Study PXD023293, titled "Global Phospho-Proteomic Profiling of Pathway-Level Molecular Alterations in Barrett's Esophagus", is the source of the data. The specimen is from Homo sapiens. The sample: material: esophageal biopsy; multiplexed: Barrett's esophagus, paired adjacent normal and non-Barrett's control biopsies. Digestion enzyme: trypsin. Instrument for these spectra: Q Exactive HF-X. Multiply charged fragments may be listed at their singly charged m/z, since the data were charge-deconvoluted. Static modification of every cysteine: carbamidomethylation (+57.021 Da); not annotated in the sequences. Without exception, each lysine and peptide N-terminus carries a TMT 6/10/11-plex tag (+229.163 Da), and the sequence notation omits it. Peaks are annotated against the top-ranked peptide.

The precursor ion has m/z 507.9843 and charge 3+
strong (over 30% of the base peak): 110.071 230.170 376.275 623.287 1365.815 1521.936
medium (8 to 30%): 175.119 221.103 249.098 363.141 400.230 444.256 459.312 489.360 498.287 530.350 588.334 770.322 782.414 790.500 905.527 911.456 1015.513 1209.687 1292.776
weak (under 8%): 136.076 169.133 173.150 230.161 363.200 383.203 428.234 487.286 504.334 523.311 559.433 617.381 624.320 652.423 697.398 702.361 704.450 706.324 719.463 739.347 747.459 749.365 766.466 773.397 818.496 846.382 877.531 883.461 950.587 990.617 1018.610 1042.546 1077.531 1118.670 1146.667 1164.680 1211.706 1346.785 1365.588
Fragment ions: 376.275 -> y1, 504.334 -> y2, 704.450 -> y4, 747.459 -> b2, 818.496 -> b3, 905.527 -> b4, 1018.610 -> b5, 1146.667 -> b6, 559.433 -> a1, 719.463 -> a2, 790.500 -> a3, 877.531 -> a4, 990.617 -> a5, 1118.670 -> a6, 1521.936 -> parent, 230.170 -> whole tag
Best candidate: KCASLQK
Chance of being right: 60%
Could also be: another sequence or form (prob. 40%)
Neutral mass: 1520.931 Da